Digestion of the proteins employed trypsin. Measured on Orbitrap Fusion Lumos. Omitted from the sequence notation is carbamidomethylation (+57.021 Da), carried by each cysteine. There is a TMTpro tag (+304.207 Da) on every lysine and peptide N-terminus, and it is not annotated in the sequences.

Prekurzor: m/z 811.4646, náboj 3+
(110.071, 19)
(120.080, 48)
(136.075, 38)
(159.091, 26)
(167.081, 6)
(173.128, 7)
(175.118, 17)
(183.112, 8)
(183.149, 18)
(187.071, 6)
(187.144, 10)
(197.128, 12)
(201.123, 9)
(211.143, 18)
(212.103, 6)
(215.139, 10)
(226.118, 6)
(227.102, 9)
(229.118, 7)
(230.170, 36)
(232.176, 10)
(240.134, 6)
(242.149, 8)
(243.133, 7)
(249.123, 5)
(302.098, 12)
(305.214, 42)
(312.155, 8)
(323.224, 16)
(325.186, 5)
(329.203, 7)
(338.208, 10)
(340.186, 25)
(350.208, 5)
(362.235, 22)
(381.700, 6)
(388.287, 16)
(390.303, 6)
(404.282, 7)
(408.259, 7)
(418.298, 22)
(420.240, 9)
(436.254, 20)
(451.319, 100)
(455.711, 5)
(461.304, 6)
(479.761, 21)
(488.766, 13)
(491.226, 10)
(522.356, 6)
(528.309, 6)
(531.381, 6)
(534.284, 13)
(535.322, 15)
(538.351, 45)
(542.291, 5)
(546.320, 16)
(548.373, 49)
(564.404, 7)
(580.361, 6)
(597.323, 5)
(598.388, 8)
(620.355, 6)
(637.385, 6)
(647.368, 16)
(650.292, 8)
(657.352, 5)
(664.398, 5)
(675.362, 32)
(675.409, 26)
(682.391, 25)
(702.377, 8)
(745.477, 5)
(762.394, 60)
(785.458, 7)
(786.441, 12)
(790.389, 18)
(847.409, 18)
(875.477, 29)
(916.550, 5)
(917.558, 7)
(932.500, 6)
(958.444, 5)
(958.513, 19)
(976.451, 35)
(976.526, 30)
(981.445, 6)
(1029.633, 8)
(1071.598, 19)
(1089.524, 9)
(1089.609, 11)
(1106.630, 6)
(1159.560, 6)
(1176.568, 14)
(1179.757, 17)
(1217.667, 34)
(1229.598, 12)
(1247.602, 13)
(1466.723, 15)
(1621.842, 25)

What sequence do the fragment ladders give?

Precursor record: m/z 811.4646 | charge 3+ | neutral mass 2431.372 Da.

Stepping through the y ions from the C-terminus, beginning from water plus a proton (19.018):
y1 451.319: +432.301 = K(+304.21)
y2 538.351: +87.032 = S
y3 675.409: +137.058 = H
y5 916.550: +241.141 = a gap that may be L/I + Q (this step gives no order)
y6 1029.633: +113.083 = L/I
From the last y ion up to MH+: 1402.75 = an open gap

b fragments, read from the N-terminus, starting with one proton (1.007):
b1 420.240: +419.233 = D with the terminal +304.21
b2 534.284: +114.044 = N
b3 647.368: +113.084 = L/I
b4 762.394: +115.026 = D
b5 875.477: +113.083 = L/I
b6 976.526: +101.049 = T
b7 1089.609: +113.083 = L/I
b8 1217.667: +128.058 = Q

From b 1217.667, y 1029.633 and the neutral mass: 186.09 = W

What the steps support is DNLDLTLQWL[241.141 Da]HSK; they leave the rest open. Any L could be I.

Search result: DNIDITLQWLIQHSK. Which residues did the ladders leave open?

- IQ: calculated 241.143, observed 241.141
Its calculated mass is 2431.372 Da, and the precursor gives 2431.372.

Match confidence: 99%
Annotation: {"y1": 451.319, "b4": 762.394, "y2": 538.351, "intact tag": 305.214, "b8": 1217.667, "b6": 976.526, "b5": 875.477, "y3": 675.409, "immonium W": 159.091, "b7-H2O": 1071.598, "immonium H": 110.071, "b6-H2O": 958.513, "b3": 647.368, "b2": 534.284, "y4-NH3": 786.441, "b7": 1089.609, "y3++": 338.208, "b1": 420.240, "y6": 1029.633, "y3-H2O++": 329.203, "y4-H2O": 785.458, "y5": 916.550}